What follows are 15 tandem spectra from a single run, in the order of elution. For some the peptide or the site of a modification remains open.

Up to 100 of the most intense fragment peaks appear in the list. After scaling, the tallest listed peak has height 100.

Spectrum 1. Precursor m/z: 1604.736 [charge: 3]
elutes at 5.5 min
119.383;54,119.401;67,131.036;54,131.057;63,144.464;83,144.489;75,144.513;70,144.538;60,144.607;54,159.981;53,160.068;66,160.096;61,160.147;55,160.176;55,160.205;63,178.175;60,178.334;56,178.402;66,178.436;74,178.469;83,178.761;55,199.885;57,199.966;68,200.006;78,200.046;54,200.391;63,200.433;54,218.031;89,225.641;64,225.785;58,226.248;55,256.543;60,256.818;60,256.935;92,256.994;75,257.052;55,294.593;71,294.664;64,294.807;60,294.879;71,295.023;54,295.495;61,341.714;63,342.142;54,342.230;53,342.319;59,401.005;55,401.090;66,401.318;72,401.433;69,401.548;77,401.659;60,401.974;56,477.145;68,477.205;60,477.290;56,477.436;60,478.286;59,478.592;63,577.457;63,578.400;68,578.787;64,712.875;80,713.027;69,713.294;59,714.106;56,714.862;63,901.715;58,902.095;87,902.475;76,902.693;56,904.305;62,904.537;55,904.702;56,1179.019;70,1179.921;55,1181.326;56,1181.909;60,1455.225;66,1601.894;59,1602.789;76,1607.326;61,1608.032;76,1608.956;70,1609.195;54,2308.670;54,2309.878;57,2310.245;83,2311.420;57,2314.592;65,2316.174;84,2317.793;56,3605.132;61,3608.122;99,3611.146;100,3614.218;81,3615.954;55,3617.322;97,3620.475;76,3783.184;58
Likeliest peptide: no confident match

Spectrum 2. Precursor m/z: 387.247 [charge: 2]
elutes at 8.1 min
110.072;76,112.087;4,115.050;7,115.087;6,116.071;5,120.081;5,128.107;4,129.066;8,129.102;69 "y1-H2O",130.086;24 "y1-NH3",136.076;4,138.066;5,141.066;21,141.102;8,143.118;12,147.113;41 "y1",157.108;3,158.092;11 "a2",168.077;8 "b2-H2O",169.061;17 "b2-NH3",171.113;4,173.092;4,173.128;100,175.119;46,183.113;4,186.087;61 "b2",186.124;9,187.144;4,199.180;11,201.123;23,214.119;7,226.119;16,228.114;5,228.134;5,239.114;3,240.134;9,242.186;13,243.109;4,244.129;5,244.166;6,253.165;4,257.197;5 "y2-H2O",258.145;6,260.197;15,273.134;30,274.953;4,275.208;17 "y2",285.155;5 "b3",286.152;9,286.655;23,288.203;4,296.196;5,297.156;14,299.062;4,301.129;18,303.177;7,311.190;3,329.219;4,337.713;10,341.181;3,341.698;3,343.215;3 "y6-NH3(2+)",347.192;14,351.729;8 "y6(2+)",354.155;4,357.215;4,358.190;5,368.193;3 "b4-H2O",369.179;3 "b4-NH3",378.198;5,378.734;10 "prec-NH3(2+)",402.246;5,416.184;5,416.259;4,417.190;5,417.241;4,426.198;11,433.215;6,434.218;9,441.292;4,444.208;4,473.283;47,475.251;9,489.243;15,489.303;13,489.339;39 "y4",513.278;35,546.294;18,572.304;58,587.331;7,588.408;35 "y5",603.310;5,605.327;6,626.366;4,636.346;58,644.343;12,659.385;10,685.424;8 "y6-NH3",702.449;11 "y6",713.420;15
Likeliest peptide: ANVTLKK
ID confidence: more likely than not
Also possible: none

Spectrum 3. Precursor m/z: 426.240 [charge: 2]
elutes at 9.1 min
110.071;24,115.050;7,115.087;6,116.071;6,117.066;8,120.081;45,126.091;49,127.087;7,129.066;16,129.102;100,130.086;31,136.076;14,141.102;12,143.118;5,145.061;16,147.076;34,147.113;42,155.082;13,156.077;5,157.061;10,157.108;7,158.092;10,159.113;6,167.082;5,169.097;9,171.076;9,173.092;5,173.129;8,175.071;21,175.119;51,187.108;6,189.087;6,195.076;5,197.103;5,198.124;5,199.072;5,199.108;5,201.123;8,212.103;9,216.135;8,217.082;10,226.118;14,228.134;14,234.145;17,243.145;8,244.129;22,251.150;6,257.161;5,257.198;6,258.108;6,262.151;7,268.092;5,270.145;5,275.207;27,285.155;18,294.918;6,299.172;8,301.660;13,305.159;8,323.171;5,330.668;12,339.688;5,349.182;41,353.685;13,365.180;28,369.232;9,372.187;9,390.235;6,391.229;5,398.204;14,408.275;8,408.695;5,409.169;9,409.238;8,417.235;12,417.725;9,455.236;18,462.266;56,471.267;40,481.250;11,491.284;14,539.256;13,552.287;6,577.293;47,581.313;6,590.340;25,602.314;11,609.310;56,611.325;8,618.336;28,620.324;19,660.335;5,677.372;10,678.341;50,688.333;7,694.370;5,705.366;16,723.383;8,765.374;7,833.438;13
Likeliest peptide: unassigned

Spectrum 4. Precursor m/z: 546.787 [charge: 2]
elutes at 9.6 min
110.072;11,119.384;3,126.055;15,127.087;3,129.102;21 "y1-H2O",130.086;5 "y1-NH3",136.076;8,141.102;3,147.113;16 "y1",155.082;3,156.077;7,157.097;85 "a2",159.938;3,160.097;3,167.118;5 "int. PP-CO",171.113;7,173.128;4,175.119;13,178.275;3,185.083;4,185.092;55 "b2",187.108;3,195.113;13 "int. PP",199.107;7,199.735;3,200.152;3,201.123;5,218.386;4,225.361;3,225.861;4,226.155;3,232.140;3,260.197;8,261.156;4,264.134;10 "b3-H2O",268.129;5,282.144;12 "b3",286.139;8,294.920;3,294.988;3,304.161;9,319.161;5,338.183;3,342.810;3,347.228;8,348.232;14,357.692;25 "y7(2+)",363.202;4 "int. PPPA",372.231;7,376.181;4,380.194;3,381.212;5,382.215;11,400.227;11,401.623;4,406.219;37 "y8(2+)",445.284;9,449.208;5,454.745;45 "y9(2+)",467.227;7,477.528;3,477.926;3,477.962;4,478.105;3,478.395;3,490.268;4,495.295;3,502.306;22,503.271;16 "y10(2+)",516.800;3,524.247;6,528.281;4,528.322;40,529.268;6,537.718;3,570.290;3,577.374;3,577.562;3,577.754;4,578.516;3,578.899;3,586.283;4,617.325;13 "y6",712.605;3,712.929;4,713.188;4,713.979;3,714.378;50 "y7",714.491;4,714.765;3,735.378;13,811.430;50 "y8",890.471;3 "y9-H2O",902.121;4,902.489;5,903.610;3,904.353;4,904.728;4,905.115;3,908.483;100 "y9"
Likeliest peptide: SPPPPPAQSSK
ID confidence: highly likely
Also possible: none
PTMs: none
Calculated monoisotopic mass: 1091.5611 Da

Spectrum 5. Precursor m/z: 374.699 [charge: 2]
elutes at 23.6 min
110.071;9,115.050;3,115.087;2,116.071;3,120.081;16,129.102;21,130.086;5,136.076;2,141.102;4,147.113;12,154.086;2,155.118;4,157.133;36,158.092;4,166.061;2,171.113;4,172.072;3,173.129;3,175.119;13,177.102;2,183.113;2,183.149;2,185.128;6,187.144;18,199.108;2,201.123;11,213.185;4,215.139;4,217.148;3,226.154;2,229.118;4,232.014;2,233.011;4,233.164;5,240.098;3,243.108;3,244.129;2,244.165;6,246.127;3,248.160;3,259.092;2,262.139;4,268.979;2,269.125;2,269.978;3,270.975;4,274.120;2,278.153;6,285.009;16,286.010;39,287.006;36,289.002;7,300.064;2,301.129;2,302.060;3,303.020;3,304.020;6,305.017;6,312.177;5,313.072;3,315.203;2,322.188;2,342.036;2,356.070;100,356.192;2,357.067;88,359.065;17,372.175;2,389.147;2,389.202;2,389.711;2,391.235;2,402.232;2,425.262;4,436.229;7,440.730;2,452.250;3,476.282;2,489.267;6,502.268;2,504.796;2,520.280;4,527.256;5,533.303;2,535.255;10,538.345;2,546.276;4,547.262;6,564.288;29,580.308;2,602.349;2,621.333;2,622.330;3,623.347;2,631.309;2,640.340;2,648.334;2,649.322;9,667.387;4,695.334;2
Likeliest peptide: unidentified

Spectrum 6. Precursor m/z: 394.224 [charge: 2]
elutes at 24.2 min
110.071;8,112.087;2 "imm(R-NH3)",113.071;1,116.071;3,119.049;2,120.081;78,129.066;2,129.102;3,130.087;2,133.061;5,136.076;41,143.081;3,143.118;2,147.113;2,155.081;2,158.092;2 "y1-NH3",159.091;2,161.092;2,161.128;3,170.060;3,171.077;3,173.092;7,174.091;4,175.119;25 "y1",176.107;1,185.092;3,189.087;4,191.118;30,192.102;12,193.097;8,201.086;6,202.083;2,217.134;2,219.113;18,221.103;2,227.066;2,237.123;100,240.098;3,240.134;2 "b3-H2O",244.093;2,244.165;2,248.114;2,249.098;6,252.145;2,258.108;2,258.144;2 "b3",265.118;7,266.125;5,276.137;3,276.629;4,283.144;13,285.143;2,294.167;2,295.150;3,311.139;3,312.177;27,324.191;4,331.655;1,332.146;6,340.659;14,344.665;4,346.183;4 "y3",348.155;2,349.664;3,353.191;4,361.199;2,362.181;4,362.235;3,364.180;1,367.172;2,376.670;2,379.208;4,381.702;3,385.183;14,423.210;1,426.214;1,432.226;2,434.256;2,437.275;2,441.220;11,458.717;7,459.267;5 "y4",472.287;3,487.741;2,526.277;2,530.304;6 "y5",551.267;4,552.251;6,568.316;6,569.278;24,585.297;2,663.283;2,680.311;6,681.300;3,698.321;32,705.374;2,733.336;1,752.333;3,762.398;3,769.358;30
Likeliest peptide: GSLALGNR
ID confidence: about even
Also possible: none

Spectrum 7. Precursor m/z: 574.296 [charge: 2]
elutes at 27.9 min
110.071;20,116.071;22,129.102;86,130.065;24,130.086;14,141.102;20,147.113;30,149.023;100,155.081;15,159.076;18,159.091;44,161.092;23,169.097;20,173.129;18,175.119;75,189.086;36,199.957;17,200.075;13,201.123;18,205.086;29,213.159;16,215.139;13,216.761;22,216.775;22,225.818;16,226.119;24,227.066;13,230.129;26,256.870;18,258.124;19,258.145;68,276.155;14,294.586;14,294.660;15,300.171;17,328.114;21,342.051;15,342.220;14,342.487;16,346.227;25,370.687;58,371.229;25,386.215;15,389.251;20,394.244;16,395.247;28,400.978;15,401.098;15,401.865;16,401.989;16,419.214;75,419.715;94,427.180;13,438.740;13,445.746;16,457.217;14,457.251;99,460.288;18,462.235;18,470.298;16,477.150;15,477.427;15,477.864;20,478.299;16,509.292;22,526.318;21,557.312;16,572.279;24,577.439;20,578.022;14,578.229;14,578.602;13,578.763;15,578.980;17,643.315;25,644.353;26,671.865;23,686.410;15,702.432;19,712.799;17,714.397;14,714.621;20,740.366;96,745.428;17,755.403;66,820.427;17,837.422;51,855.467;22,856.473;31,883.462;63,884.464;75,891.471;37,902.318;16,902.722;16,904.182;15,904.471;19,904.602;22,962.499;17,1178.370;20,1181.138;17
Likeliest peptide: no peptide assigned

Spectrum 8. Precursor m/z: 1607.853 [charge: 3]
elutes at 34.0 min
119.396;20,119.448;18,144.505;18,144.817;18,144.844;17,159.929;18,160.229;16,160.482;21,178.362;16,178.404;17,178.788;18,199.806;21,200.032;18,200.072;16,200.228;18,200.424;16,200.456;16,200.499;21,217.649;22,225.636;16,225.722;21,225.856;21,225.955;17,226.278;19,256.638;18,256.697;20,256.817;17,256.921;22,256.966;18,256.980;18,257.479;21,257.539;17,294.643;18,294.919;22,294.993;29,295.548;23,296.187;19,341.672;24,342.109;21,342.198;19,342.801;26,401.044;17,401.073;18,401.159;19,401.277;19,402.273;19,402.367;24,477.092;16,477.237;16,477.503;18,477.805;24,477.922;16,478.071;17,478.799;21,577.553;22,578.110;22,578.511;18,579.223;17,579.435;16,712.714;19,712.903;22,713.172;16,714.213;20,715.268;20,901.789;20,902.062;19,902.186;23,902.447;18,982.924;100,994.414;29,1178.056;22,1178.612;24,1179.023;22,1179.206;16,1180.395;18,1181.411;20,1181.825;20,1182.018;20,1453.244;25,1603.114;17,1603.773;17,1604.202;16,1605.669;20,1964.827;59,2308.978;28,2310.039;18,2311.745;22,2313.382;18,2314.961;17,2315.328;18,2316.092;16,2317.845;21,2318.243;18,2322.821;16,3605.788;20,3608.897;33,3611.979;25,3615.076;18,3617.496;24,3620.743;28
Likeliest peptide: no peptide assigned

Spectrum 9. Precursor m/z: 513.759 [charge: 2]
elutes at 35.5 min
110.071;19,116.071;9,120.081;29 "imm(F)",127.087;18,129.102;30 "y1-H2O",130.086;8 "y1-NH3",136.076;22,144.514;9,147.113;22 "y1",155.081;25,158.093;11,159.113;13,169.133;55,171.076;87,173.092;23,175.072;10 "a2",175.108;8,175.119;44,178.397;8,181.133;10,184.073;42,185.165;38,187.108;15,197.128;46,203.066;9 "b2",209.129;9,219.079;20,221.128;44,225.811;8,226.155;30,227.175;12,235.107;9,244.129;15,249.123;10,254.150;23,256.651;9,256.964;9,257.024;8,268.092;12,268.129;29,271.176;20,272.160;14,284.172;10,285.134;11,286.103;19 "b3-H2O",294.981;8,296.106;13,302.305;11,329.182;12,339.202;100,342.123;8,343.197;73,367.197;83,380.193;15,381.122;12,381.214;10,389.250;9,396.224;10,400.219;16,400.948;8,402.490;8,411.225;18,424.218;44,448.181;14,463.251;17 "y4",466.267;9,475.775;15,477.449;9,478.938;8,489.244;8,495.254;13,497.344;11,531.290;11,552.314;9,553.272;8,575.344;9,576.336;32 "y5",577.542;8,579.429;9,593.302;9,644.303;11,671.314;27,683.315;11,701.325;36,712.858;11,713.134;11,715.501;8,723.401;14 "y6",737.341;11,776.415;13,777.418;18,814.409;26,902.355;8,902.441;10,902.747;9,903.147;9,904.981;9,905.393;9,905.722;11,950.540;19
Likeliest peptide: DSTFLSTQK
ID confidence: highly likely
Also possible: none
PTMs: none
Calculated monoisotopic mass: 1025.5029 Da

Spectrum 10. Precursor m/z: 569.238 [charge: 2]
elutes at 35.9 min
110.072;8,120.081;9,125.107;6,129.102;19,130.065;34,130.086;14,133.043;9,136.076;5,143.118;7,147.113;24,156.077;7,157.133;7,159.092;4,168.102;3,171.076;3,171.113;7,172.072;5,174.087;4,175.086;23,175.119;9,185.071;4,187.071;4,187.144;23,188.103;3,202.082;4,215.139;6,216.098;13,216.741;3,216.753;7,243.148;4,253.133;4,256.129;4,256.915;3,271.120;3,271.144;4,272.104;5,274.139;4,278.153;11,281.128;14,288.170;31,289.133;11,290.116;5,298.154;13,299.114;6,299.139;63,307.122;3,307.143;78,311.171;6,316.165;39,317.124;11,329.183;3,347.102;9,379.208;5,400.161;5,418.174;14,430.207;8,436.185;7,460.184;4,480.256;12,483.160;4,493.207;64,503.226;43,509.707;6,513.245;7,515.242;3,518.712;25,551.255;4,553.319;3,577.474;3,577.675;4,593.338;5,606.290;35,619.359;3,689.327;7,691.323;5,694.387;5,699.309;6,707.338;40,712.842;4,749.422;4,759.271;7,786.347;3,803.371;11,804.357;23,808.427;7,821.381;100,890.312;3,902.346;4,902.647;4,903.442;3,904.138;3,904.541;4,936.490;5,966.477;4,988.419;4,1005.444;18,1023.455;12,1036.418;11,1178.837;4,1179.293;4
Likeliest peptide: not identified

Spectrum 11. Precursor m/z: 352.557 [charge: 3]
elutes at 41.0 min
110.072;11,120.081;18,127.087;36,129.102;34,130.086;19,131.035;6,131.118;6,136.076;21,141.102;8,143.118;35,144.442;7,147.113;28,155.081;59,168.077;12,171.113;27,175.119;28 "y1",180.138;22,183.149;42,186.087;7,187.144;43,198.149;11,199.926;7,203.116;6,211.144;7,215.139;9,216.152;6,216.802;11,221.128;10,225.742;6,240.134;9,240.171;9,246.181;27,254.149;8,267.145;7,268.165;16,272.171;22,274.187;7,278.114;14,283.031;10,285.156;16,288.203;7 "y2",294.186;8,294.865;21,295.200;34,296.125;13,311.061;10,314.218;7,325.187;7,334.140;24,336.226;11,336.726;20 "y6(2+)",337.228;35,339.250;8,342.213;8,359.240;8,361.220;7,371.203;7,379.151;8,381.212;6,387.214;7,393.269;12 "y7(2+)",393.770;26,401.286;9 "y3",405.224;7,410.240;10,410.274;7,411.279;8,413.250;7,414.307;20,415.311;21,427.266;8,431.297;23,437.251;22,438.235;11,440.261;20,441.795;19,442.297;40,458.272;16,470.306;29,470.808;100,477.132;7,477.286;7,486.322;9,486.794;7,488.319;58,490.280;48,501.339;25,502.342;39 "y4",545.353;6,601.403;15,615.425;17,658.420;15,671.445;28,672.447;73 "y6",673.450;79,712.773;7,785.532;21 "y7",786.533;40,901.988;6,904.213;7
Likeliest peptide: GNVLLGTLIR
ID confidence: about even
Also possible: none

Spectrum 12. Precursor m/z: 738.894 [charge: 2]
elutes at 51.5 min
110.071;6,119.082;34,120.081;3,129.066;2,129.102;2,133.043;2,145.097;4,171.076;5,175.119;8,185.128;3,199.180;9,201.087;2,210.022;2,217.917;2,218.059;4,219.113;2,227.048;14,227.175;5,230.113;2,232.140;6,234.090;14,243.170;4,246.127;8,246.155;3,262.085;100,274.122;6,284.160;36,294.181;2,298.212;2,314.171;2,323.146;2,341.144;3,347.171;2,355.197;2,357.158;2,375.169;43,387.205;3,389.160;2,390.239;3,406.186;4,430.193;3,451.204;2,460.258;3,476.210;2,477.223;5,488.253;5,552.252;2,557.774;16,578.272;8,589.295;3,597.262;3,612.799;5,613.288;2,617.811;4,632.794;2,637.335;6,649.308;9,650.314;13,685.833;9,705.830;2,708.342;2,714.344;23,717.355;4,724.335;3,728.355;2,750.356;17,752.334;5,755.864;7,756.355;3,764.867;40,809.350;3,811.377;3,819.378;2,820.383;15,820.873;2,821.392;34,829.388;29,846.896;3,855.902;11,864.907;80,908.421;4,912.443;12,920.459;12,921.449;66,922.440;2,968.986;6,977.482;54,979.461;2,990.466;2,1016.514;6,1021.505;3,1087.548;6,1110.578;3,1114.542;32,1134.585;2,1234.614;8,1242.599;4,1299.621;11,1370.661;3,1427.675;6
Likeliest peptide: not identified
Part of the spectrum fits: TC[Carbamidomethyl]IIAETGAGQHGVATATAC[Carbamidomethyl]AR, charge 3, m/z 739.36; its peaks: y1 175.119, y2 246.155, b2 262.085, b3 375.169, y3 406.186, y4 477.223, b4 488.253, y5 578.272, y6 649.308, y7 750.356, y8 821.392, y9 920.459, y10 977.482, y11 1114.542, y12 1242.599, y13 1299.621, y14 1370.661, y15 1427.675

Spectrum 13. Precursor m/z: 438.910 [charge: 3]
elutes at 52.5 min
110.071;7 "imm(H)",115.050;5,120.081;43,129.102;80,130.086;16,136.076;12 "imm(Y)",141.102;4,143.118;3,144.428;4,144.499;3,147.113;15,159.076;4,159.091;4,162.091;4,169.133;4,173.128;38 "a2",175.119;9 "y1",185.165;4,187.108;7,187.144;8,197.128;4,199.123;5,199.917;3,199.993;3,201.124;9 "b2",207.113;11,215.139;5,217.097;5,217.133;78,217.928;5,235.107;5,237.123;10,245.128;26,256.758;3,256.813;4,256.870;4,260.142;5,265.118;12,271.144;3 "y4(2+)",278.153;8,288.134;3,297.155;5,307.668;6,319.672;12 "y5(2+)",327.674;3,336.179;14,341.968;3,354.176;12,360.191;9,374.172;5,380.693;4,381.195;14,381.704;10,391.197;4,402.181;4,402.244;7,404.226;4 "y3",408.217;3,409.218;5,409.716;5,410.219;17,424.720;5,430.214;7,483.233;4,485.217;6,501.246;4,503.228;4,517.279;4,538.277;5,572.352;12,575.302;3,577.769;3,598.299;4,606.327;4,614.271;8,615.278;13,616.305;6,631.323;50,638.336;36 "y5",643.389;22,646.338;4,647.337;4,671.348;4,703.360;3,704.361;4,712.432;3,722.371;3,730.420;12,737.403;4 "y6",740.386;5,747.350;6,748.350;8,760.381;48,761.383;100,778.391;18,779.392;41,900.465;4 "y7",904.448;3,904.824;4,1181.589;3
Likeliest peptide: SLITYVPHTQR
ID confidence: more likely than not
Also possible: none

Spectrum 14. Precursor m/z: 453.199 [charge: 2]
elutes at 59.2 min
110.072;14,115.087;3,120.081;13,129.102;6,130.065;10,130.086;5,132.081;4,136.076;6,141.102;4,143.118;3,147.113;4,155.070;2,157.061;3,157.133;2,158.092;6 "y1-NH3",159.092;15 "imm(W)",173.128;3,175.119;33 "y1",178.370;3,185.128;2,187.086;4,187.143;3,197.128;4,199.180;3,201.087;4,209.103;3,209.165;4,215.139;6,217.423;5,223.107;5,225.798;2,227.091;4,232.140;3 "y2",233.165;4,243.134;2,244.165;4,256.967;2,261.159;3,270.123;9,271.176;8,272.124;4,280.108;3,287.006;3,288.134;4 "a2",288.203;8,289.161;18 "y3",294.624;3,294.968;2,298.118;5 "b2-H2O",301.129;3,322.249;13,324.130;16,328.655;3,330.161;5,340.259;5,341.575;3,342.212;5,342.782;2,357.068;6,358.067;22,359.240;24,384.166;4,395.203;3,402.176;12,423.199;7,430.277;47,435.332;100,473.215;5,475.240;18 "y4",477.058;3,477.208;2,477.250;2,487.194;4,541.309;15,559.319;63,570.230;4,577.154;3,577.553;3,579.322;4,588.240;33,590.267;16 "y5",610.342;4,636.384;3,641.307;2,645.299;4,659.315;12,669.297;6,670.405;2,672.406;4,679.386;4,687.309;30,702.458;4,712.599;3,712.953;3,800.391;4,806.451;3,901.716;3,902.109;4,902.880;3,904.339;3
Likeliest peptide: EWDWGGR
ID confidence: highly likely
Also possible: none
PTMs: none
Calculated monoisotopic mass: 904.3828 Da

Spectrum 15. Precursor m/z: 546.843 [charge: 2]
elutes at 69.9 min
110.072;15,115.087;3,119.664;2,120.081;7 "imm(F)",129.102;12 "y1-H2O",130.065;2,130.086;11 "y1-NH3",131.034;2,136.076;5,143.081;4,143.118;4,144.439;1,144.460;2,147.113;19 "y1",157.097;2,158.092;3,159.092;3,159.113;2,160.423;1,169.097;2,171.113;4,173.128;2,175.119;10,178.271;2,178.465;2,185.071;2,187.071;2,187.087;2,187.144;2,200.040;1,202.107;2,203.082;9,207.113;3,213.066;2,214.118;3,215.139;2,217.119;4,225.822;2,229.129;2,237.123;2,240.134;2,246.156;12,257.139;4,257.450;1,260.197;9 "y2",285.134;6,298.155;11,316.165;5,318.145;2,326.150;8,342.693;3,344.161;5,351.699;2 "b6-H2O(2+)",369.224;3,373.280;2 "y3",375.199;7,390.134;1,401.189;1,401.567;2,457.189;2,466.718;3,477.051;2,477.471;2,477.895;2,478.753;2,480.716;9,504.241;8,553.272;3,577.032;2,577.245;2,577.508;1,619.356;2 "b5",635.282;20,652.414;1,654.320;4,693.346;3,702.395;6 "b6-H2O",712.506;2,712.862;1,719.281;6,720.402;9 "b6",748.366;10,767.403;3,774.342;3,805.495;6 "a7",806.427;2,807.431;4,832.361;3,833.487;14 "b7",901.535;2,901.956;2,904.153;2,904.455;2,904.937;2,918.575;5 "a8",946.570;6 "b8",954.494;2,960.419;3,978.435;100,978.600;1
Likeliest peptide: RLTFTTLIK
ID confidence: about even
Also possible: none
Probably mixed in: HFSMTDIIK, charge 2, m/z 546.28; its peaks: b2 285.134, b6 719.281, y7 807.431, b7 832.361, y8 954.494

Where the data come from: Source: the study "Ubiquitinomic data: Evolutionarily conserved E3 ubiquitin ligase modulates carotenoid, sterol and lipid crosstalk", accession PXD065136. The sample analysed here came from Phaffia rhodozyma. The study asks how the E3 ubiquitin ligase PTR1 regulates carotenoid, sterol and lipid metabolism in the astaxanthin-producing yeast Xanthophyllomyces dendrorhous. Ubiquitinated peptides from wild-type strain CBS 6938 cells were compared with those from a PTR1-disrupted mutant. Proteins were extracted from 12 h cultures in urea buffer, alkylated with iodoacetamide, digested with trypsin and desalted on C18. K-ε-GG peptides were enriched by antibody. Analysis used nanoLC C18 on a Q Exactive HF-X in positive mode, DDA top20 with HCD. Recorded for this sample: strain: CBS 6938; material: cells; time: 12 h culture; extract: K-ε-GG ubiquitin remnant peptide enrichment. Proteolysis was carried out with trypsin. Instrument = Q Exactive HF-X; fragmentation = HCD.